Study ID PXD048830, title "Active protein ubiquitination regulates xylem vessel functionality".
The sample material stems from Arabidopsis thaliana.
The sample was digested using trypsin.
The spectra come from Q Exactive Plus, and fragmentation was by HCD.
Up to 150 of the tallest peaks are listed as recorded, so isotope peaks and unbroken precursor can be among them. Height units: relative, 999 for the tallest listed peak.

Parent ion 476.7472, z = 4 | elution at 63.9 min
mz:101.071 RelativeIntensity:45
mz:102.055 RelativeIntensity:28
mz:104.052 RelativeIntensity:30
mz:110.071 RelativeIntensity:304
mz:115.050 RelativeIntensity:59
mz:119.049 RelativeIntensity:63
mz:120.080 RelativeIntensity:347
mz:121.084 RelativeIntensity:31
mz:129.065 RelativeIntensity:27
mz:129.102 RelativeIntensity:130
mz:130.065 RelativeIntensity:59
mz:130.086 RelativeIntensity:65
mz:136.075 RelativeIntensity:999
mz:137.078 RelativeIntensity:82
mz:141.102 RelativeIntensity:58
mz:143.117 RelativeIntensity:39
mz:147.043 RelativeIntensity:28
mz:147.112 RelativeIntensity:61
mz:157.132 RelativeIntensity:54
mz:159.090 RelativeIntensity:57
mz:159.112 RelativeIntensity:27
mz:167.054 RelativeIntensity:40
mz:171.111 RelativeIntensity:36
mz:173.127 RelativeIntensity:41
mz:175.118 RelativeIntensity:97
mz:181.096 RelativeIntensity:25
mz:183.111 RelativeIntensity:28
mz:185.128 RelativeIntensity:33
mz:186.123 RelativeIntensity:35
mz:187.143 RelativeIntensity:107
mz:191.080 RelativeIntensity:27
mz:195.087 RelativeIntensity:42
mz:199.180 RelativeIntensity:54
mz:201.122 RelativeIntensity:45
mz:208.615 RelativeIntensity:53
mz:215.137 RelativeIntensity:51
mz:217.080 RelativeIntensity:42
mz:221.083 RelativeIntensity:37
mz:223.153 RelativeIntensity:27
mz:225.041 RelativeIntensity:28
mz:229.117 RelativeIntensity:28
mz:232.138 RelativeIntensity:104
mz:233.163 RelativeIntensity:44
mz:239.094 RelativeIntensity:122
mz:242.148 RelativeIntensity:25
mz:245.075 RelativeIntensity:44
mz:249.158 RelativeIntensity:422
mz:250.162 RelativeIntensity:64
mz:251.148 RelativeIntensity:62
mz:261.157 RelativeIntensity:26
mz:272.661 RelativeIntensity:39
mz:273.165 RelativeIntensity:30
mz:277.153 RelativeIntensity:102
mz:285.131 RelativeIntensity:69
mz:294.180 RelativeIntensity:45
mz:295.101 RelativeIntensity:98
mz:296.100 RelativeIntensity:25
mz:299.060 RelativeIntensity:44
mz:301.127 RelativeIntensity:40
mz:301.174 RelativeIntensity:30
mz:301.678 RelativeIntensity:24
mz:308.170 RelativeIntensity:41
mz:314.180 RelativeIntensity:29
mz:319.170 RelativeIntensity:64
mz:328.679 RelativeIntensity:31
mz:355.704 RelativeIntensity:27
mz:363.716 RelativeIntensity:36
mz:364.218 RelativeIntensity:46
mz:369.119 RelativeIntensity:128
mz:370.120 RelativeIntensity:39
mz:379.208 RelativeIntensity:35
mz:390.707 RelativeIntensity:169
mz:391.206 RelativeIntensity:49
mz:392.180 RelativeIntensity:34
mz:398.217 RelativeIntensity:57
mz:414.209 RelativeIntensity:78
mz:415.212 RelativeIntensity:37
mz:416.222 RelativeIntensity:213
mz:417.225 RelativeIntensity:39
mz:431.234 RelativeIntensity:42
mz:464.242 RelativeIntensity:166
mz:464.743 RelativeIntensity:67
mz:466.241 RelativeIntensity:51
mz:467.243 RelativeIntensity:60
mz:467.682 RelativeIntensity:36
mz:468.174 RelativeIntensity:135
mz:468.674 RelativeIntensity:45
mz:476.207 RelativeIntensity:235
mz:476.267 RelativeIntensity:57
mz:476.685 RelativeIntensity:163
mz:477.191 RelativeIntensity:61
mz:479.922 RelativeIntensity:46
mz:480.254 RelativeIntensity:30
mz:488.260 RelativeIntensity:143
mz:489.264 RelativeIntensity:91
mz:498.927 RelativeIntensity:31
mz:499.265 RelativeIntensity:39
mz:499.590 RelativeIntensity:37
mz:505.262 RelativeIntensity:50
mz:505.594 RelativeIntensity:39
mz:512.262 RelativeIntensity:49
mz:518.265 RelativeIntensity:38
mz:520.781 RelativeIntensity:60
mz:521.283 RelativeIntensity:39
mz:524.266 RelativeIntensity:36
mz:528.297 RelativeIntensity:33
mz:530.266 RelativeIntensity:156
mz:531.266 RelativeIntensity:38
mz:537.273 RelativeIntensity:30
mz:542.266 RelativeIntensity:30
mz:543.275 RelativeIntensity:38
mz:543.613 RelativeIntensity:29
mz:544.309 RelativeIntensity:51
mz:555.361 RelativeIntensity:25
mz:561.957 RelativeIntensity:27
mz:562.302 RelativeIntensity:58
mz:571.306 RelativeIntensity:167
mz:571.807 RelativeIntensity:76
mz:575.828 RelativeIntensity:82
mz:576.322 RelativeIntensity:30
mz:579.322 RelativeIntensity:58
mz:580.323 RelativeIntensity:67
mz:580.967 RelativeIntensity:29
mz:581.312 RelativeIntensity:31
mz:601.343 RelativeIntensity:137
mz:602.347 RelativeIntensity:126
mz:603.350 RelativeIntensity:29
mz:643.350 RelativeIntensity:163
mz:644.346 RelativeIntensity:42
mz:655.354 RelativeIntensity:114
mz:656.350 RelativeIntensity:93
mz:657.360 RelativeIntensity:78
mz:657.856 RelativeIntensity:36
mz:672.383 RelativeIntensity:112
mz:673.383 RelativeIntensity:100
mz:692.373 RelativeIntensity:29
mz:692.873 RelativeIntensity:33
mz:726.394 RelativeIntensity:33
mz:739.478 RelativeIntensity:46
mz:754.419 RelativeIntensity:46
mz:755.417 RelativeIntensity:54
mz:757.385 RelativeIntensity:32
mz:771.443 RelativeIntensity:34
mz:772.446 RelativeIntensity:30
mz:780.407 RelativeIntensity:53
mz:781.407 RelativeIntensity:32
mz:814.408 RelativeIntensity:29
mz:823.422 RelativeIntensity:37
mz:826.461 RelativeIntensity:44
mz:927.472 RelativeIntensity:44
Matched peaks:
mz,ion
136.075,imm(Y)
249.158,a2
120.080,imm(F)
110.071,imm(H)
416.222,y4
390.707,y7(2+)
571.306,y10(2+)
464.242,y8(2+)
643.350,y6
530.266,y5
187.143,internal TI-CO
232.138,y2
277.153,b2
175.118,y1
137.078,imm(Y) isotope
571.807,y10(2+) isotope
285.131,internal FH
464.743,y8(2+) isotope
250.162,a2 isotope
319.170,y3
251.148,internal HL
520.781,y9(2+)
562.302,y10-H2O(2+)
398.217,y4-H2O
780.407,y7
208.615,y4(2+)
215.137,internal TI
512.262,internal FHLN
391.206,y7(2+) isotope
201.122,internal LD-CO
927.472,y8
233.163,internal IF-CO
245.075,internal DE
217.080,internal DE-CO
521.283,y9(2+) isotope
417.225,y4 isotope
499.265,internal TIFH
543.275,y13(3+)
531.266,y5 isotope
392.180,b3
692.873,y11(2+) isotope
781.407,y7 isotope
121.084,imm(F) isotope
580.967,y14(3+)
814.408,y13(2+)
692.373,y11(2+)
543.613,y13(3+) isotope
229.117,internal LD
102.055,imm(E)
223.153,internal HL-CO
261.157,internal IF
Putative IDs:
  YLDEK(+114.04)TIFHLNPSGR 99%
Modifications: a diglycine remnant of ubiquitin on K5; Calculated mass: 1902.9588 Da; Intensity explained: 49%; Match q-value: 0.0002; Observed mass: 1902.960 Da; Order not fixed by the main ion series: none
Likely interfering peptide: LYHLQVALGHFK (3+), giving y1 147.112, y2 294.180, b3 414.209, y4 488.260, y5 601.343, b5 655.354, y6 672.383, b6 754.419, y7 771.443